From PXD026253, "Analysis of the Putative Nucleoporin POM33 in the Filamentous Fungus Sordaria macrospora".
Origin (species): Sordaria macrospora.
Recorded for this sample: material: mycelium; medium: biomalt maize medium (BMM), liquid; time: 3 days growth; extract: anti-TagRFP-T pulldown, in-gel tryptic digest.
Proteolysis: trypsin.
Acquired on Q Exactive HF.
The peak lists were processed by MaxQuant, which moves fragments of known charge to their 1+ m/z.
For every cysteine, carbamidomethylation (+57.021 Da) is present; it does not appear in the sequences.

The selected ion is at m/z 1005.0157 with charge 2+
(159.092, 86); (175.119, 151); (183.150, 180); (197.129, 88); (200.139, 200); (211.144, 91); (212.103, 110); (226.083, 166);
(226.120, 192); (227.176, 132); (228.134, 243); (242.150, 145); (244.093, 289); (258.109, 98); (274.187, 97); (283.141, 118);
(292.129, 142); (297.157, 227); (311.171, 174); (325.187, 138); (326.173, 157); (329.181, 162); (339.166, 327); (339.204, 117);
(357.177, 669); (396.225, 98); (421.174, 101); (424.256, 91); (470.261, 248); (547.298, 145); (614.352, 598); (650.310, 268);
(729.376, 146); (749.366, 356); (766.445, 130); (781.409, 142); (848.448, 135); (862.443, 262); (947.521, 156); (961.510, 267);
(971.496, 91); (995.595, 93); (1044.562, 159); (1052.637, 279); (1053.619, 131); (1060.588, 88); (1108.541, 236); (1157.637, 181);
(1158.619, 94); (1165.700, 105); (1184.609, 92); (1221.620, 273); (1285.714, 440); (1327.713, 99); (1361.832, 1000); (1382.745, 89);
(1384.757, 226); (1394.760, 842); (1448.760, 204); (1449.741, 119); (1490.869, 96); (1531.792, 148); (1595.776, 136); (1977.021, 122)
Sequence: NLSVM(+15.99)GGLLM(+15.99)VLSDSWVR
Assignment confidence: 99%
Monoisotopic mass: 2008.0122 Da | Error: +2.3 ppm | Bonds covered: 11 of 17 | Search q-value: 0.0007 | Protein: Uncharacterized protein (SMACR_04596, A0A8S8ZYX4) | Position in protein: 152-169 | Taxon: Sordaria macrospora | Neutral mass: 2008.017 Da | Order not fixed by the main ion series: N1-L2, S3-V4, G6-L8, S13-D14, S15-W16
Annotated peaks: 159.092 (W immonium) | 175.119 (y_1) | 200.139 (a_2) | 228.134 (b_2) | 274.187 (y_2) | 297.157 (b_3-H2O) | 396.225 (b_4-H2O) | 547.298 (y_4) | 749.366 (y_6) | 862.443 (y_7) | 961.510 (y_8) | 1108.541 (y_9) | 1157.637 (y_10-CH4SO) | 1221.620 (y_10) | 1384.757 (y_13-CH4SO) | 1448.760 (y_13) | 1531.792 (y_14-CH4SO) | 1595.776 (y_14)